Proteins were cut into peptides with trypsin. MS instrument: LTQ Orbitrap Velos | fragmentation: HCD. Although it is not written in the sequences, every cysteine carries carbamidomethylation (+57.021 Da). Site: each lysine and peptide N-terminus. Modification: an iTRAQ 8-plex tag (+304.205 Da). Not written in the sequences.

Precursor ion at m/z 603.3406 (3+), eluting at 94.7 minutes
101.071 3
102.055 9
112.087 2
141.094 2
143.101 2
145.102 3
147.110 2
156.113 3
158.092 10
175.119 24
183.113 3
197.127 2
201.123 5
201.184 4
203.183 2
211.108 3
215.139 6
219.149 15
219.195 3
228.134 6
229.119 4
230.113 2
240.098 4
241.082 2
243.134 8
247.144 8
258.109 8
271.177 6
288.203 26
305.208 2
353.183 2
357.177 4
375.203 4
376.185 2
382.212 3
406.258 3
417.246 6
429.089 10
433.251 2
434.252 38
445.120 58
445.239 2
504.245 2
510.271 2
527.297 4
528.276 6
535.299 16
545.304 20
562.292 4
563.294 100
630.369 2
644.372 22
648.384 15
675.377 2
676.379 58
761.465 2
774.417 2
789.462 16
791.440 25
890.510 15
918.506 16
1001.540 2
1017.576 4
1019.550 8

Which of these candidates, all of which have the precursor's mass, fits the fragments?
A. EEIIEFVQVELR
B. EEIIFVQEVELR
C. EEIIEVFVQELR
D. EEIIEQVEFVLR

It is C, EEIIEVFVQELR. Compare the matched b and y ions: 12 for A, 9 for B, 14 for C and 10 for D.

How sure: 0.99
Ions assigned: {"y1": 175.119, "y2": 288.203, "y3": 417.246, "y4": 545.304, "y5": 644.372, "y6": 791.440, "y7": 890.510, "y8": 1019.550, "b1": 434.252, "b2": 563.294, "b3": 676.379, "b4": 789.462, "b5": 918.506, "b6": 1017.576, "y1-NH3": 158.092, "y2-NH3": 271.177, "y4-H2O": 527.297, "y4-NH3": 528.276, "y6-NH3": 774.417, "y8-H2O": 1001.540, "a1": 406.258, "a2": 535.299, "a3": 648.384, "a4": 761.465, "int(EV-CO)": 201.123, "int(EV-H2O)": 211.108, "int(EI-CO)": 215.139, "int(VF-CO)": 219.149, "int(VQ)": 228.134, "int(EV)": 229.119, "int(QE-CO)": 230.113, "int(QE-H2O)": 240.098, "int(EI)": 243.134, "int(VF)": 247.144, "int(QE)": 258.109, "int(VQE)": 357.177, "int(FVQ)": 375.203, "int(EVF)": 376.185, "int(FVQE)": 504.245, "imm. Q": 101.071, "imm. E": 102.055, "imm. R-NH3": 112.087, "tag ion": 305.208}